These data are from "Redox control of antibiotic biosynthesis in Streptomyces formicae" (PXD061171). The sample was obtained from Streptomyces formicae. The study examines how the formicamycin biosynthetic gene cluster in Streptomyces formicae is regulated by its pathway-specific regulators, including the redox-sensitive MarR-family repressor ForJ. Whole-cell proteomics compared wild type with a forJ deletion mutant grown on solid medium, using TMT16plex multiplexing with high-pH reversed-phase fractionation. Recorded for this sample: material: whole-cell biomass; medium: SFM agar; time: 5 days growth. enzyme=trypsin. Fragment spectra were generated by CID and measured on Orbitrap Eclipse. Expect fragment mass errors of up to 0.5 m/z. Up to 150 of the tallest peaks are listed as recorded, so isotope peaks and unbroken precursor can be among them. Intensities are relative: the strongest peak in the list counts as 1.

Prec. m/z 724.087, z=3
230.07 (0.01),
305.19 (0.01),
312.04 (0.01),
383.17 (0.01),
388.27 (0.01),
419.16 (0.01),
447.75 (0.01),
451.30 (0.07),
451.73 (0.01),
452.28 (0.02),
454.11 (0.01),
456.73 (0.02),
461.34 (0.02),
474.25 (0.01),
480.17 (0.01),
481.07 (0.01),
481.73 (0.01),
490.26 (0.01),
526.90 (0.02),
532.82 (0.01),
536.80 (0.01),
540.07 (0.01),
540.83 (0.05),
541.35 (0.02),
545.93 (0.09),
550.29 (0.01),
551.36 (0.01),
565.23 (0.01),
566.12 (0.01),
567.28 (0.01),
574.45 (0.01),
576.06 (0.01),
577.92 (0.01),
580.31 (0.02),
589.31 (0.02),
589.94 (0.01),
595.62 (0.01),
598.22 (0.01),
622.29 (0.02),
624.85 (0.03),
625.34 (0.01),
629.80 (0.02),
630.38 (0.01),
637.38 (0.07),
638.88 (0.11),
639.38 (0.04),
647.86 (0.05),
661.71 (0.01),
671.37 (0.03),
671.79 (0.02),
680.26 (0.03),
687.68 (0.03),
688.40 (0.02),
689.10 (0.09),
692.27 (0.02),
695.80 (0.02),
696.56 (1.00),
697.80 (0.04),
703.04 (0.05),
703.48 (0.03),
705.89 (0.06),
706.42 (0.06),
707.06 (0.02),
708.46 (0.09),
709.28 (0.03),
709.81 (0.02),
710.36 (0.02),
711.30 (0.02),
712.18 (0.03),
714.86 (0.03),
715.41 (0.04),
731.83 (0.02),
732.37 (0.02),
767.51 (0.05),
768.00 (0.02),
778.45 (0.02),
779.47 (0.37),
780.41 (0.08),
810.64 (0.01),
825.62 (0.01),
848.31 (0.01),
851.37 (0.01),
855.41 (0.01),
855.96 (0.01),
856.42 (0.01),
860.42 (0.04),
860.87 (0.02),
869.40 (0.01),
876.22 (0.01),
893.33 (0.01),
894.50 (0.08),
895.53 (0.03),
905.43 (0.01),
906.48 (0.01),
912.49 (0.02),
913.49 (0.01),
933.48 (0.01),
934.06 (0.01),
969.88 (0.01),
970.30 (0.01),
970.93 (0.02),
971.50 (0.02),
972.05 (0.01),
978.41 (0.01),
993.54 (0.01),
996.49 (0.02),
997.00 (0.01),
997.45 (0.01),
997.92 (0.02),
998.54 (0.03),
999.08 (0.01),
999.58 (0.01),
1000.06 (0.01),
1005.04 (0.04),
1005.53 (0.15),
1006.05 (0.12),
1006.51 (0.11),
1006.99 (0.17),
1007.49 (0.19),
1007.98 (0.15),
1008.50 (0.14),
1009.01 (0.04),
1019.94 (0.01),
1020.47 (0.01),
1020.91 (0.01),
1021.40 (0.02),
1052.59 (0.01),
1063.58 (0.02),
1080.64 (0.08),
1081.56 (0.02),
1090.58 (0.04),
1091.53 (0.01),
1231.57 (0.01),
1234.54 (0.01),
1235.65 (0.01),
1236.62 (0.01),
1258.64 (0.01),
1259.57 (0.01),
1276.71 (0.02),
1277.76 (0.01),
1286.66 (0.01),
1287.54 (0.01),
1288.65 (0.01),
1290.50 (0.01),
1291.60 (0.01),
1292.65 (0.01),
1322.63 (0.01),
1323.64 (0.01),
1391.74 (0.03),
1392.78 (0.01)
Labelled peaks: 451.30 (y1), 540.83 (b8++), 545.93 (y8++), 589.31 (b9++), 637.38 (y3), 638.88 (b10++), 671.37 (b3), 696.56 (b11++), 708.46 (y4), 709.28 (y4 M+1), 731.83 (b12++), 767.51 (b13++), 779.47 (y5), 780.41 (y5 M+1), 860.42 (b15++), 894.50 (y6), 912.49 (b6), 913.49 (b6 M+1), 1080.64 (b8), 1081.56 (b8 M+1), 1090.58 (y8), 1091.53 (y8 M+1), 1276.71 (b10), 1277.76 (b10 M+1), 1391.74 (b11), 1392.78 (b11 M+1)
Candidate sequences:
1. [TMTpro]-RPLGPSPAPVDAAGEK[TMTpro]	0.99
Mods: a TMTpro tag on the N-terminus and a TMTpro tag on K16; Elemental formula: C84[13C]14H162N22[15N]4O28; Monoisotopic mass: 2169.2403 Da; Backbone bonds with an ion: 9 of 15; Taxon: Streptomyces formicae; Measured neutral mass: 2169.239 Da